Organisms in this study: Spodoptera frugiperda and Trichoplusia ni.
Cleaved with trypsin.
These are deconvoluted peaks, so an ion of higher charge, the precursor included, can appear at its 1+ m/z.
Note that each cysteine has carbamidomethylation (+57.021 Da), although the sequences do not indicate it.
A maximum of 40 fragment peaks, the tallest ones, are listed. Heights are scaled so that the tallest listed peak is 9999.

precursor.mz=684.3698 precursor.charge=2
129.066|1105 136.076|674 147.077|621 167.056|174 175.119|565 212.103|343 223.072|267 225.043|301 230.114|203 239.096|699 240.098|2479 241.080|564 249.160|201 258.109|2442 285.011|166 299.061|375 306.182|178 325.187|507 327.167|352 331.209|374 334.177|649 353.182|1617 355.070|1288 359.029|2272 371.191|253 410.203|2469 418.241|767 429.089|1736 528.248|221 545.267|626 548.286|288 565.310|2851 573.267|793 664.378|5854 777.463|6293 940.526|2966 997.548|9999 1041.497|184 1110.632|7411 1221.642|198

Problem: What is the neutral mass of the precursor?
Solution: The value is 1366.725 Da, the product of (m/z − 1.00728) and 2.

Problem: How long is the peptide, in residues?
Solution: Residue count: 12.

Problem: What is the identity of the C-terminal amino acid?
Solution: R, arginine.

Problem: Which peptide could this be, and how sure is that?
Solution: EQLGYIVFSGVR
Assignment confidence: 0.99
Next best: n/a

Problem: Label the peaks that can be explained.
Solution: immonium Y at 136.08; y1 at 175.12; a2 at 230.11; b2-H2O at 240.10; b2-NH3 at 241.08; b2 at 258.11; y3 at 331.21; int. LGY at 334.18; b3-H2O at 353.18; b3 at 371.19; b4-H2O at 410.20; y4 at 418.24; y5-NH3 at 548.29; y5 at 565.31; b5-H2O at 573.27; y6 at 664.38; y7 at 777.46; y8 at 940.53; y9 at 997.55; y10 at 1110.63

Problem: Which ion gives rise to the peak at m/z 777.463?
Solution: The ion y7 gives the peak at m/z 777.463; it corresponds to the last 7 residues (IVFSGVR), charge 1+.

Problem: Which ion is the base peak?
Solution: The signal at m/z 997.548 corresponds to y9, namely the last 9 residues (GYIVFSGVR), charge 1+.

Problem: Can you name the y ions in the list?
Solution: y1, y3, y4, y5, y6, y7, y8, y9 and y10.

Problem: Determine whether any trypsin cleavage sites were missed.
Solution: Missed cleavages: none.